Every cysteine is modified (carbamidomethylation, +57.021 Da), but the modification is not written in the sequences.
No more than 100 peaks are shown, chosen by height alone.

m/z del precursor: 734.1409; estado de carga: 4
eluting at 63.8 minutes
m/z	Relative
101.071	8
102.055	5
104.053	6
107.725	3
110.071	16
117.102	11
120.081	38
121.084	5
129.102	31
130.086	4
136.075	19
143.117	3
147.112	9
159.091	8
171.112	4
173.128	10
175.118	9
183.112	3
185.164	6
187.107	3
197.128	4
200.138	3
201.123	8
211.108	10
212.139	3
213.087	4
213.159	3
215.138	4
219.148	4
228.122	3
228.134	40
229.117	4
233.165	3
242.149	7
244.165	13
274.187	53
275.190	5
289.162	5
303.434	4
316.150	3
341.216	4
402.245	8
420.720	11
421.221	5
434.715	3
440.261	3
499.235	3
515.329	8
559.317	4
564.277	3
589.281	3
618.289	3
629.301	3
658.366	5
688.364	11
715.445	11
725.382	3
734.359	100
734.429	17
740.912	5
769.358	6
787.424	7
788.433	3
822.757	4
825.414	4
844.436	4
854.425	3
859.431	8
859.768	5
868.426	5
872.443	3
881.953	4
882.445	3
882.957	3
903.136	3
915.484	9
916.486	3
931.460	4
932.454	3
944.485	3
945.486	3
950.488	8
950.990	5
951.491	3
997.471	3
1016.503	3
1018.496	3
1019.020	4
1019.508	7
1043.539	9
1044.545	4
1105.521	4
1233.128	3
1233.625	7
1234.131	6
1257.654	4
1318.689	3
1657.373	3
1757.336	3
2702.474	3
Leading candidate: VQIQTVDIHHLAEMFKQQVEAVDVR
Estimated confidence: 0.99
Modified residues: none; Monoisotopic mass: 2932.5229 Da; Error: +3.9 ppm; Order not fixed by the main ion series: T5-I8, H10-L11, A12-E13, A21-D23
Peak assignments:
ion	m/z
immonium Q	101.071
immonium E	102.055
immonium M	104.053
immonium H	110.071
immonium F	120.081
immonium F 13C	121.084
y1	175.118
a2	200.138
b2-NH3	211.108
b2	228.134
y2	274.187
y2 13C	275.190
int. TVD	316.150
b3	341.216
y5	559.317
y6	688.364
y12^2	725.382
y7	787.424
y7 13C	788.433
y14^2	825.414
b15^2	881.953
y8	915.484
y8 13C	916.486
y24^3	945.486
y16^2	950.488
y16^2 13C	950.990
y16^2 13C2	951.491
y17^2	1019.020
y9	1043.539
y9 13C	1044.545
y21^2	1233.128
y21^2 13C	1233.625
y21^2 13C2	1234.131
y11	1318.689

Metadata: Proteins were proteolysed with trypsin. Which instrument? Q Exactive HF-X.